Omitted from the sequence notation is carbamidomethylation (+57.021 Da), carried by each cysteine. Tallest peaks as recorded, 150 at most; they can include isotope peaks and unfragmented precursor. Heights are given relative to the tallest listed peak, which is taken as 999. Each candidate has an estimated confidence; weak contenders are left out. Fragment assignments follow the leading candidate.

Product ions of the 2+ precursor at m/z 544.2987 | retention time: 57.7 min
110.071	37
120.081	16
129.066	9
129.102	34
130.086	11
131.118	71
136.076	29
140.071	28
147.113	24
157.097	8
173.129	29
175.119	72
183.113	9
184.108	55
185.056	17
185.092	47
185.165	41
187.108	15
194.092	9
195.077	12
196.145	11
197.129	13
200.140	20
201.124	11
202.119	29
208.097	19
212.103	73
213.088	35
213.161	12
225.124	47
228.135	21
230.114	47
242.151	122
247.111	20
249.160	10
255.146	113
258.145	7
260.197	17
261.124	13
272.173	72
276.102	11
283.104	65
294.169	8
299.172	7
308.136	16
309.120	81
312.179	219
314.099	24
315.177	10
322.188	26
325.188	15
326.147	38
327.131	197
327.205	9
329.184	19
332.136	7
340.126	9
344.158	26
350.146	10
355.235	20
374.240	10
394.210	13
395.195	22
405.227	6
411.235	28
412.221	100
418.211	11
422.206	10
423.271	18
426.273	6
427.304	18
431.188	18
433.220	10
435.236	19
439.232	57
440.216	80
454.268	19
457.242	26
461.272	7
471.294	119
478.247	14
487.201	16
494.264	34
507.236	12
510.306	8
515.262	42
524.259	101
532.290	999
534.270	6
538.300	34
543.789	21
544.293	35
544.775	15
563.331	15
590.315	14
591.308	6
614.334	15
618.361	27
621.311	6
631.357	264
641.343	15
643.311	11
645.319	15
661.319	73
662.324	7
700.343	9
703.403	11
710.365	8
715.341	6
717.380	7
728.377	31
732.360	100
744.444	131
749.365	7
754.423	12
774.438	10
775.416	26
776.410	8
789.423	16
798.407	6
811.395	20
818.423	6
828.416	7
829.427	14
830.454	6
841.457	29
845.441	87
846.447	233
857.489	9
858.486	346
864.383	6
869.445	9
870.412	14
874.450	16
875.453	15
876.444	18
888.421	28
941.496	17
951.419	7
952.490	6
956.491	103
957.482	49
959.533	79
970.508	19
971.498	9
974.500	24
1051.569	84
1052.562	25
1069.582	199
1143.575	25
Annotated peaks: imm F 120.081; y1-H2O 129.102; y1-NH3 130.086; y1 147.113; b2-NH3 225.124; b2 242.151; y2 260.197; b3 299.172; y3 374.240; y4-NH3 454.268; y4 471.294; y5 618.361; y7 789.423; y8-NH3 829.427; y8 846.447; y9-NH3 957.482; y9 974.500
Sequence: LQGGNFPNLK, 90%
Chemical formula: C49H78N14O14 | Theoretical neutral mass: 1086.5822 Da | Precursor mass error: +0.6 ppm

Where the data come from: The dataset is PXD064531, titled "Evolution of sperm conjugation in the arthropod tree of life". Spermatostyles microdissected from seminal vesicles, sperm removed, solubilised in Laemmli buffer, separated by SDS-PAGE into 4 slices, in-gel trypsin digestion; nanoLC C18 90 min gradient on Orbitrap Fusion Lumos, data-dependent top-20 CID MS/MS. Recorded for this sample: organism: Cuerna striata; material: spermatostyles (pooled from several males); extract: SDS-PAGE gel slice, in-gel tryptic digest; fraction: gel slice 3. Cleavage enzyme: trypsin. The mass spectrometer was Orbitrap Fusion Lumos.